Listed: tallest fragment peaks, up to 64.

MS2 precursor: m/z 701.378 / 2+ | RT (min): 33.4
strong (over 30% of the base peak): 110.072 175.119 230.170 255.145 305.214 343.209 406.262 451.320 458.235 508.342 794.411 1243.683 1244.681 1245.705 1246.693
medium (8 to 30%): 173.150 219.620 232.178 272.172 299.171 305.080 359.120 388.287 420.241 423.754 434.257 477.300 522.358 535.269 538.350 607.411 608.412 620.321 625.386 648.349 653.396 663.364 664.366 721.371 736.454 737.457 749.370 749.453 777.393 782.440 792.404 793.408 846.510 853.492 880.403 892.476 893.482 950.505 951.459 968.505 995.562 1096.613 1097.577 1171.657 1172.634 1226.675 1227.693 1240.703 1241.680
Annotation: {"305.21": "tag ion", "406.26": "a1+", "434.26": "b1+", "451.32": "y1+", "522.36": "y2+", "620.32": "b3+", "653.40": "y3+", "721.37": "a4+", "749.37": "b4+", "782.44": "y4+", "880.40": "b5+", "968.51": "y6+"}
Candidate: [+304.2071]-EGEEMAK[+304.2071]
Estimated confidence: very strong, 98%
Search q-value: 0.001; Observed mass: 1400.741 Da; Stretches of unproven order: G2-E3
Further peaks fit a co-eluting peptide: [+304.2071]-TAADEVGK[+304.2071] [z=2] - b2+ 477.30, y2+ 508.34, y3+ 607.41, b4+ 663.36, y4+ 736.45, b5+ 792.40

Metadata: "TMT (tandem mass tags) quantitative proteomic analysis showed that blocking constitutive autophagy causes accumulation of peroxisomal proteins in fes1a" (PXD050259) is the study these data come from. The specimen is from Arabidopsis thaliana. Experimental condition: material: seedlings; medium: MS solid medium. Protein cleavage by trypsin. Run on Q Exactive HF, fragmented with HCD.